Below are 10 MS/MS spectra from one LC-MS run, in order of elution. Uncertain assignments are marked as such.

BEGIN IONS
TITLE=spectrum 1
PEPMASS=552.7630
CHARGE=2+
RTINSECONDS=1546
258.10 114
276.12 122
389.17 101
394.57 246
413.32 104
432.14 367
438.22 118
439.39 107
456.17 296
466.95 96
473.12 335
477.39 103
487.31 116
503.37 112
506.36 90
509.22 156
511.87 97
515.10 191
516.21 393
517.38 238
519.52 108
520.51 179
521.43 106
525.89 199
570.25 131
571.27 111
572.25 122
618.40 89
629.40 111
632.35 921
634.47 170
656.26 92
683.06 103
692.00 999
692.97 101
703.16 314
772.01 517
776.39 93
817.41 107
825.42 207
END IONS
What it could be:
* GDDNAVTGVT[Formyl]K [0.90]
Modified residues: formylation on T10
Peak identities: y2 (276.12); y4 (432.14); y6 (632.35); y8 (817.41); y9²⁺ (466.95); b5 (473.12); b6 (572.25); y5-NH3 (516.21); b5-NH3 (456.17); b7-NH3 (656.26); y2-H2O or y5-H2O²⁺ (258.10)

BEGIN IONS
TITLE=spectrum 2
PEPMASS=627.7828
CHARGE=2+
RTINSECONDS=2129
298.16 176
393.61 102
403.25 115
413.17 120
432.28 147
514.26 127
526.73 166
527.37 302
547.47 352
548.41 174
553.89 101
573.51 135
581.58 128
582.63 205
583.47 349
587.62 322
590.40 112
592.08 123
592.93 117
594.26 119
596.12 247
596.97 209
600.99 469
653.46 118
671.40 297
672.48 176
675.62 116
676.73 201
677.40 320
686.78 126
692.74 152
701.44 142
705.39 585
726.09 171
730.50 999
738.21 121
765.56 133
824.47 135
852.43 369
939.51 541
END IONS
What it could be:
* DSLSFS[Formyl]NTNNK [0.80]
Peak identities: y5 (590.40); y6 (705.39); y7 (852.43); y8 (939.51); y9²⁺ (526.73); b4 (403.25); b3-H2O (298.16)

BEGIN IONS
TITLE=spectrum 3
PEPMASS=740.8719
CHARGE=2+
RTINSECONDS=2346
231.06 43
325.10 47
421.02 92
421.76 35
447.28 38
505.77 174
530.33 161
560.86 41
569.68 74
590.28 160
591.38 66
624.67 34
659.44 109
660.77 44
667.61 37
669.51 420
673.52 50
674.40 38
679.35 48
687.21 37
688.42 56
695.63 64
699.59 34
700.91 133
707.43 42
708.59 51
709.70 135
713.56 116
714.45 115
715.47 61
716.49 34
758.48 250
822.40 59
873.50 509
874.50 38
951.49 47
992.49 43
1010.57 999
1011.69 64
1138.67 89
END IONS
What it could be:
* [Formyl]-DAQKHDVELLER [0.85]
Modified residues: formylation on the N-terminus
Peak identities: y4 (530.33); y5 (659.44); y6 (758.48); y7 (873.50); y8 (1010.57); y8²⁺ (505.77); y9 (1138.67); y11²⁺ (669.51); b7 (822.40); b8 (951.49); y8-H2O (992.49); y9-H2O²⁺ (560.86); b3-H2O (325.10); b5-H2O (590.28); y7 isotope (874.50); y8 isotope (1011.69)

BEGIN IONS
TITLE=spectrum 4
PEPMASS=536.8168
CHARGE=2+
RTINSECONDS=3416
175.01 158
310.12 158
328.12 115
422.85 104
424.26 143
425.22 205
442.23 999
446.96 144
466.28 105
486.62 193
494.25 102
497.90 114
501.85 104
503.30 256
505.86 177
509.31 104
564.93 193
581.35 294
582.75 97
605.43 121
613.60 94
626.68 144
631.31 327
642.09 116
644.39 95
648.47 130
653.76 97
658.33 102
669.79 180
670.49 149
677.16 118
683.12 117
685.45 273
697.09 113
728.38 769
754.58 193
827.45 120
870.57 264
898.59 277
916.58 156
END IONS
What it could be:
* [Formyl]-ISVFRPGLR [0.90]
Modified residues: formylation on the N-terminus
Peak identities: y1 (175.01); y4 (442.23); y7²⁺ (422.85); y8²⁺ (466.28); b3 (328.12); b5 (631.31); b6 (728.38); b8 (898.59); y4-NH3 (425.22); y5-NH3 (581.35); y7-NH3 (827.45); b3-H2O (310.12)

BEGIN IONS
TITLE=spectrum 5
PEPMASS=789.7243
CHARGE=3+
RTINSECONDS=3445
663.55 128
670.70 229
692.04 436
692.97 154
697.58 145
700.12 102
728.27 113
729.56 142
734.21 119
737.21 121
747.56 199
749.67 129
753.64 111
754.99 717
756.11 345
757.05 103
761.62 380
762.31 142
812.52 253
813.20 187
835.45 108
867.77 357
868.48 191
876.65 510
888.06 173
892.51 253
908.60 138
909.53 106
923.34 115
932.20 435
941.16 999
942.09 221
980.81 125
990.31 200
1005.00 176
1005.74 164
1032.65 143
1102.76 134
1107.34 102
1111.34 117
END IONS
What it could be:
* [Formyl]-SNEKEQLQGLNDRFAGYIEK [0.60]
* S[Formyl]NEKEQLQGLNDRFAGYIEK [0.25]
The site of the modification is ambiguous.
Peak identities (top candidate): y11²⁺ (663.55); y12²⁺ (692.04); y14²⁺ (812.52); y15²⁺ (876.65); y16²⁺ (941.16); y17²⁺ (1005.00); b16²⁺ (908.60); b17²⁺ (990.31); b19²⁺ (1111.34)

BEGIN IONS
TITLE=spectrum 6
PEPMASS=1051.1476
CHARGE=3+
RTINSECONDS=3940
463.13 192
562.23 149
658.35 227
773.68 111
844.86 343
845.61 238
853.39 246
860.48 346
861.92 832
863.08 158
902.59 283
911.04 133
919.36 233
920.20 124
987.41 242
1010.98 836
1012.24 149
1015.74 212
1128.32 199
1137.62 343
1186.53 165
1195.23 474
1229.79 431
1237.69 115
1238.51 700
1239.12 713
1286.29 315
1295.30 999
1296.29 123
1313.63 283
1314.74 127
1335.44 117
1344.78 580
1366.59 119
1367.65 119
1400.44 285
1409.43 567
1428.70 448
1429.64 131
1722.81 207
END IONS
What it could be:
* EELSSRSVSLTC[Carbamidomethyl]M[Oxidation]INGFYPSDISVEWE [0.60]
Peak identities: y3 (463.13); y4 (562.23); y12 (1428.70); b21²⁺ (1195.23); b25²⁺ (1409.43); b15-H2O²⁺ (853.39); b21-H2O²⁺ (1186.53); y12 isotope (1429.64)

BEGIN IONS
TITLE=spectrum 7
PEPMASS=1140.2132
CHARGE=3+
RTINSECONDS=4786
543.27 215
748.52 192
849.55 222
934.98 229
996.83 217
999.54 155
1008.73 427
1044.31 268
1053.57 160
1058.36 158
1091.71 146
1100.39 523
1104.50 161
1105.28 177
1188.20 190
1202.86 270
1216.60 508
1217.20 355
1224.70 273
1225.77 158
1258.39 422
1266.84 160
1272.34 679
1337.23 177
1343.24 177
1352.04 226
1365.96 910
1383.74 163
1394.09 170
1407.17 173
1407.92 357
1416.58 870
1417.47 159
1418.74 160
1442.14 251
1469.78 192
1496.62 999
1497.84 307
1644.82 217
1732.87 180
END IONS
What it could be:
* LADQC[Carbamidomethyl]TGLQGFLVFHSFGGGTGS[Formyl]GFTSLLMER [0.80]
* LADQC[Carbamidomethyl]TGLQGFLVFHSFGGGT[Formyl]GSGFTSLLMER [0.05]
The site of the modification is ambiguous.
Peak identities (top candidate): y6 (748.52); y7 (849.55); y9 (1053.57); y13 (1383.74); y15 (1497.84); y16 (1644.82); y18²⁺ (934.98); y19²⁺ (1008.73); y20²⁺ (1058.36); y22²⁺ (1188.20); y23²⁺ (1216.60); y25²⁺ (1337.23); y26²⁺ (1365.96); y27²⁺ (1416.58); y28²⁺ (1496.62); y19-H2O²⁺ (999.54)

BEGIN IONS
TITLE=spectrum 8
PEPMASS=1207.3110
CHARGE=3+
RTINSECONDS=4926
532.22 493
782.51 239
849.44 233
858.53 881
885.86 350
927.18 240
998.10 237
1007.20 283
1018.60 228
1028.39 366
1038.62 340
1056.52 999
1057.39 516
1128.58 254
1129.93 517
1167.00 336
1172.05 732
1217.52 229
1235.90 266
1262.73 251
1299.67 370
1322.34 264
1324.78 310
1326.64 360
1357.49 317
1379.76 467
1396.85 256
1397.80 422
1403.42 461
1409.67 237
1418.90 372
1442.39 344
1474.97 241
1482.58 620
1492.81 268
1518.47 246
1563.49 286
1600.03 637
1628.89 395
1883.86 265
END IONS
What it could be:
* LLVDDPIVVNPGEAITLVC[Carbamidomethyl]VTTGGEPTPSLTWVR isolated at M+1 [0.60]
Peak identities: y7 (858.53); y9 (1056.52); y12 (1299.67); y21²⁺ (1129.93); b24²⁺ (1217.52); y28-H2O²⁺ (1474.97); b16-H2O (1628.89); y9 isotope (1057.39)

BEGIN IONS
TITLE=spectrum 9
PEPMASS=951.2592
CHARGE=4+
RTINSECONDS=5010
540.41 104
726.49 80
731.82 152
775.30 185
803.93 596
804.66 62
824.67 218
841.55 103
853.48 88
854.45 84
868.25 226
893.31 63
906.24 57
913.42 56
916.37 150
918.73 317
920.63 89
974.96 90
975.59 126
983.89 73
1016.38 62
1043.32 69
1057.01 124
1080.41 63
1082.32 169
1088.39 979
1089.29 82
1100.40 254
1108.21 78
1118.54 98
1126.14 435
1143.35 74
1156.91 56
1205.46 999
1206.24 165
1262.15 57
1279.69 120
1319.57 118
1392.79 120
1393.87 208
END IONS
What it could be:
* AELILPNGQEVDIPISYLTSVSSLIVWHPAN[Deamidated]PAEK [0.20]
* AELILPNGQEVDIPISYLTSVSSLIVWHPANPAEK isolated at M+1 [0.10]
Peak identities (top candidate): y18²⁺ (975.59); y19²⁺ (1057.01); y24²⁺ (1319.57); y25³⁺ (913.42); y30³⁺ (1088.39); y31³⁺ (1126.14); b5 (540.41); b12 (1279.69); b13 (1392.79); b18²⁺ (983.89); b23-H2O²⁺ or y22²⁺ (1205.46)

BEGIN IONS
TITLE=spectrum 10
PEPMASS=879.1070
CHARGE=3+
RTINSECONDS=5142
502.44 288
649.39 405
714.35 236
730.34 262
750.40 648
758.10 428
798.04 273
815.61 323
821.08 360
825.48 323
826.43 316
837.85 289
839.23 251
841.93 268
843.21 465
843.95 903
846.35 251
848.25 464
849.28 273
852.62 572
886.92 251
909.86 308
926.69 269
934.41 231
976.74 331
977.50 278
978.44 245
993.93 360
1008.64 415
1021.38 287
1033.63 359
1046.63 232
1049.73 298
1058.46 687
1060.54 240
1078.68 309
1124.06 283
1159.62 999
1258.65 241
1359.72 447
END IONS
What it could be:
* NNSN[Deamidated]GLEIGC[Carbamidomethyl]VVDAASGLLTFIANGK [0.55]
* N[Deamidated]NSNGLEIGC[Carbamidomethyl]VVDAASGLLTFIANGK [0.20]
* NN[Deamidated]SNGLEIGC[Carbamidomethyl]VVDAASGLLTFIANGK [0.10]
The site of the modification is ambiguous.
Peak identities (top candidate): y5 (502.44); y6 (649.39); y7 (750.40); y9 (976.74); y10 (1033.63); b7 (730.34); b8 (843.21); b10 (1060.54); b12 (1258.65); b18²⁺ (886.92); b20²⁺ (993.93); b22²⁺ (1124.06); y8-NH3 (846.35); b8-H2O (825.48); b19-H2O²⁺ (934.41); b11 or b23²⁺ (1159.62)

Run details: Species listed for the study: Mus musculus and Rattus norvegicus. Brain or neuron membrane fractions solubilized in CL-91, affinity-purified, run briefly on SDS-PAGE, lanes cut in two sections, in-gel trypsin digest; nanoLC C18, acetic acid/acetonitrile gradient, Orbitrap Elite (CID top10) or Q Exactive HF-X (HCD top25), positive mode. Sample conditions: material: brain membrane fraction; treatment: affinity purification with anti-GBRG2; method: Orbitrap Elite, CID top10. The proteins underwent trypsin digestion. Fragments were measured at unit resolution, so match them within 0.5 m/z.